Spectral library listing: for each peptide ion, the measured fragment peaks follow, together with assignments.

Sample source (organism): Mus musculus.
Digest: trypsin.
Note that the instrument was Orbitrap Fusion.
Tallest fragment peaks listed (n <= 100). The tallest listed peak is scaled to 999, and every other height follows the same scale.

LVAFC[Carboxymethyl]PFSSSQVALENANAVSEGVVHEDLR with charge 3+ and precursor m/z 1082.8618
173.471 356;
183.150 66;
185.166 440 "a2";
211.148 57;
213.161 520 "b2";
217.135 58;
219.113 78 "internal-AF";
247.969 51;
284.199 432 "b3";
288.206 501 "y2";
309.091 62 "internal-FC[Carboxymethyl]";
380.132 131 "internal-AFC[Carboxymethyl]";
403.274 195 "a4";
431.275 68 "b4";
445.218 116;
493.213 91;
532.276 83 "y4";
547.273 60;
564.290 95 "a5";
592.275 99 "b5";
634.299 71;
669.338 406 "y5";
733.357 141;
768.410 296 "y6";
769.424 73;
804.401 80;
805.402 118 "y15++";
885.781 154;
897.368 71;
917.471 107 "y17-H2O++";
918.464 103;
924.499 337 "y8";
926.488 118;
934.470 69;
939.462 71;
939.782 89;
961.985 168 "y18++";
976.498 184;
1011.500 93;
1053.547 96 "y9";
1067.526 83;
1119.066 127 "y21++";
1140.573 584 "y10";
1162.583 147 "y22++";
1206.110 103 "y23++";
1206.598 305;
1207.078 110;
1239.642 241 "y11";
1279.627 118 "y24++";
1280.145 90;
1310.667 125 "y12";
1311.680 141 "y12 isotope";
1319.664 224 "y25-NH3++";
1328.166 999 "y25++";
1399.663 81 "y26-H2O++";
1400.180 176 "y26-NH3++";
1400.642 110;
1408.673 297 "y26++";
1424.735 166 "y13";
1482.204 78 "y27++";
1482.713 181 "y27++ isotope";
1495.756 102 "y14";
1517.754 106;
1518.231 242;
1518.702 124;
1609.803 190 "y15";
1738.843 138 "y16";
1851.931 119 "y17";
1922.963 90 "y18"
Probability: 99%

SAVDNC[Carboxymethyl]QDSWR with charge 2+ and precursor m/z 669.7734
118.830 10;
120.081 14;
129.103 37;
130.871 11;
131.082 247 "a2";
136.076 21;
141.103 18;
143.118 29 "internal-AV-CO";
157.062 19;
158.093 16 "y1-NH3";
159.077 313 "b2";
159.092 37 "imm(W)";
169.098 27;
171.113 32 "internal-AV";
175.119 156 "y1";
184.193 14;
187.109 28 "internal-VD-CO";
213.124 101;
215.104 67 "internal-VD";
230.078 32 "internal-DN";
240.136 20 "b3-H2O";
258.146 70 "b3";
268.132 20;
286.141 24 "internal-AVD";
294.182 18;
327.168 15;
329.149 36 "internal-VDN";
355.161 17 "b4-H2O";
360.031 28;
361.026 22;
361.201 85 "y2";
373.174 51 "b4";
442.190 19;
448.233 227 "y3";
458.240 49;
470.193 39 "b5-NH3";
480.952 18;
487.219 19 "b5";
501.223 19;
519.153 21 "internal-DNC[Carboxymethyl]Q";
527.231 26;
528.230 28;
563.262 214 "y4";
587.283 78;
590.743 51 "y9++";
616.785 18;
634.180 19;
660.306 19;
674.300 46 "y5-NH3";
686.353 114;
691.320 208 "y5";
800.438 28;
819.438 78;
835.317 27 "y6-NH3";
852.336 340 "y6";
913.465 24;
932.323 22;
949.353 73 "y7-NH3";
966.380 466 "y7";
982.500 51;
1018.076 19;
1063.399 35 "y8-H2O";
1064.381 145 "y8-NH3";
1081.407 999 "y8";
1092.376 69;
1163.481 28;
1170.572 37;
1180.474 185 "y9"
Probability: 99%